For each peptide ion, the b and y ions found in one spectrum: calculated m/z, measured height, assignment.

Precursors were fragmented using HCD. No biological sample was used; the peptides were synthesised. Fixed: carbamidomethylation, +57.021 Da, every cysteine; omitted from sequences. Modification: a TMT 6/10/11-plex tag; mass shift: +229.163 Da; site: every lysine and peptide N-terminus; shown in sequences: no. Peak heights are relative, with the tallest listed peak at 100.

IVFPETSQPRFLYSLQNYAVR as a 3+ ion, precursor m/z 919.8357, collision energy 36
175.119 62 y1
274.187 5 y2
343.254 100 b1
345.224 7 y3
442.323 72 b2
508.288 8 y4
589.391 78 b3
622.331 7 y5
692.893 8 b10^2
750.389 11 y6
765.415 3 y12^2
813.941 22 y13^2
815.486 35 b5
822.969 11 b12^2
863.473 14 y7
877.970 5 y14^2
904.501 15 b13^2
916.534 12 b6
921.487 9 y15^2
948.017 22 b14^2
950.505 28 y8
972.010 49 y16^2
1003.566 8 b7
1004.559 23 b15^2
1036.532 4 y17^2
1068.588 15 b16^2
1085.058 65 y18^2
1113.569 34 y9
1125.610 26 b17^2
1131.625 22 b8
1158.592 59 y19^2
1207.141 11 b18^2
1208.126 93 y20^2
1226.653 18 y10
1242.660 18 b19^2
1292.194 20 b20^2
1373.721 22 y11

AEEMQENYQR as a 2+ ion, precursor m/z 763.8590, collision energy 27
175.119 92 y1
301.207 54 b1
303.178 15 y2
430.250 57 b2
466.241 14 y3
559.292 71 b3
580.284 100 y4
690.333 39 b4
709.326 10 y5
818.392 55 b5
837.385 23 y6
947.434 97 b6
968.425 37 y7
1061.477 32 b7
1097.468 36 y8
1224.540 24 b8
1226.511 30 y9
1352.599 30 b9

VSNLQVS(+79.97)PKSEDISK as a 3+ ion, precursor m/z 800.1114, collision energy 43
329.239 83 b1
376.276 58 y1
416.271 38 b2
463.308 58 y2
530.314 100 b3
576.392 77 y3
632.879 3 y7^2
643.398 53 b4
681.406 53 y8^2
691.419 21 y4
771.456 65 b5
820.461 11 y5
854.458 5 b11^2
870.525 15 b6
907.493 26 y6

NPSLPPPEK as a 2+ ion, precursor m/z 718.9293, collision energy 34
344.213 71 b1
350.216 6 y4^2
376.276 18 y1
398.742 12 y5^2
441.266 4 b2
505.318 2 y2
528.298 38 b3
602.371 24 y3
641.382 67 b4
699.424 42 y4
738.435 4 b5
796.477 100 y5
909.561 4 y6
1093.646 10 y8

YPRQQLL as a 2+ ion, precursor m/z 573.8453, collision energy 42
132.102 12 y1
245.186 8 y2
387.727 8 b4^2
393.234 100 b1
451.756 16 b5^2
490.286 6 b2
508.298 7 b6^2
646.387 14 b3
754.457 49 y6
774.446 7 b4

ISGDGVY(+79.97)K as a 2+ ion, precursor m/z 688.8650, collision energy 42
343.254 66 b1
376.276 73 y1
430.286 25 b2
487.308 13 b3
602.335 100 b4
619.305 35 y2
659.356 21 b5
718.374 6 y3
758.425 22 b6
775.395 73 y4
890.422 5 y5
947.444 10 y6
1001.454 6 b7
1034.476 23 y7

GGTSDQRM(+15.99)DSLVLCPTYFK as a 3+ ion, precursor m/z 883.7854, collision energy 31
376.276 18 y1
442.758 12 y5^2
466.243 6 b7^2
522.773 6 y6^2
523.344 18 y2
597.275 35 b9^2
647.320 100 b5
686.407 18 y3
697.333 6 b11^2
746.867 24 b12^2
787.455 6 y4
803.409 18 b13^2
1002.018 47 y14^2
1044.539 24 y6
1157.623 18 y7
1456.807 18 y10

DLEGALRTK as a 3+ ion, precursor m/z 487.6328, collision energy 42
317.216 3 y3^2
345.197 62 b1
376.276 51 y1
437.787 49 y6^2
458.281 38 b2
477.323 83 y2
492.787 12 b7^2
502.309 12 y7^2
543.311 4 b8^2
558.851 54 y8^2
587.324 42 b3
644.345 100 b4
715.382 71 b5
828.466 12 b6
874.567 5 y6

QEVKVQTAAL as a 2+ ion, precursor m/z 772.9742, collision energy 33
132.102 1 y1
203.139 4 y2
358.229 17 b1
375.224 1 y4
487.271 22 b2
503.282 1 y5
521.837 24 b5^2
585.866 63 b6^2
636.390 64 b7^2
671.908 100 b8^2
707.427 90 b9^2
943.598 5 b4
959.609 6 y7
1042.666 6 b5
1058.677 6 y8
1170.725 4 b6
1187.720 9 y9

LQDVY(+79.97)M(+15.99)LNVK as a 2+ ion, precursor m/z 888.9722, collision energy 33
343.254 53 b1
376.276 100 y1
471.313 38 b2
475.344 28 y2
586.340 88 b3
589.387 24 y3
685.408 27 b4
702.471 11 y4
849.507 86 y5
928.438 13 b5
1075.473 3 b6
1092.536 6 y6
1188.557 4 b7
1191.605 9 y7
1302.600 7 b8
1306.632 5 y8
1401.669 7 b9
1434.690 3 y9

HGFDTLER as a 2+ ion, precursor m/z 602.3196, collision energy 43
175.119 100 y1
304.162 9 y2
343.677 31 b4^2
367.229 29 b1
394.200 8 b5^2
417.246 7 y3
424.251 18 b2
518.293 76 y4
571.319 12 b3
633.320 5 y5
686.346 47 b4
780.389 3 y6
787.394 16 b5
837.410 23 y7
900.478 3 b6